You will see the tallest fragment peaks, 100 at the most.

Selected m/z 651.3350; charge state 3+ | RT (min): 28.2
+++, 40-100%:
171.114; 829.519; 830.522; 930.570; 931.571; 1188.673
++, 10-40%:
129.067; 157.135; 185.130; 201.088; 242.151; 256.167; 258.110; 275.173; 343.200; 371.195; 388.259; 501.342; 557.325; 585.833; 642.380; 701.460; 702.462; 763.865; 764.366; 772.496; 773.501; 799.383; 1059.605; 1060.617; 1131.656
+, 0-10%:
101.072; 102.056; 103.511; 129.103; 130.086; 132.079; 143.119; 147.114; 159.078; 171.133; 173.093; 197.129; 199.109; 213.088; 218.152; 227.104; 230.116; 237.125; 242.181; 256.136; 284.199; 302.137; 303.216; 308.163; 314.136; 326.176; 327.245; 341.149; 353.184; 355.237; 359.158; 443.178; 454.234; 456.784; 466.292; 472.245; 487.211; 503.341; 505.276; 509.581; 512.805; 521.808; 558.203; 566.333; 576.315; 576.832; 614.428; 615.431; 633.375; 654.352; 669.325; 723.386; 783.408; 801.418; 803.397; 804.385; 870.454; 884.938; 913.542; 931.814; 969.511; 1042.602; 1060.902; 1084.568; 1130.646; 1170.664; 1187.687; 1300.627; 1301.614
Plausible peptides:
* ALAVAPESEDVFFASDRK (90%)
Mods: none; Calculated monoisotopic mass: 1950.9687 Da; Explained intensity: 16%; Backbone bonds with an ion: 11 of 17; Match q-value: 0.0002; Neutral mass: 1950.983 Da
Peak annotations:
y13++ iso1	764.366
y13++	763.865
y14++	799.383
b3+	256.167
a2+	157.135
b2+	185.130
y7+	870.454
y1+	147.114
y5+	576.315
y1-H2O+	129.103
y6+	723.386
E immonium	102.056
y11+	1300.627
b4+	355.237
y2+	303.216
y4+	505.276
y1-NH3+	130.086
Likely co-fragmented peptide: IGAETGASILLGAK (2+), giving b2+ 171.114, y2+ 218.152, b3+ 242.151, y3+ 275.173, b4+ 371.195, y4+ 388.259, b5+ 472.245, y5+ 501.342, y6+ 614.428, y7+ 701.460, y8+ 772.496, y9+ 829.519, y10+ 930.570, y11+ 1059.605, y12+ 1130.646

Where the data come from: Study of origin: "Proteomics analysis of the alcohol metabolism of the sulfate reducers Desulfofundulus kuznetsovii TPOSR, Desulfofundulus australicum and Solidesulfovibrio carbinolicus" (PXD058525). The sample: material: cells; genotype: wild type; treatment: electron donor: ethanol; dose: 20 mM; medium: sulfate basal medium with cobalt and vitamin B12; time: mid-exponential phase. Proteins were cut into peptides with trypsin. Which instrument and fragmentation? Orbitrap Exploris 480 and HCD.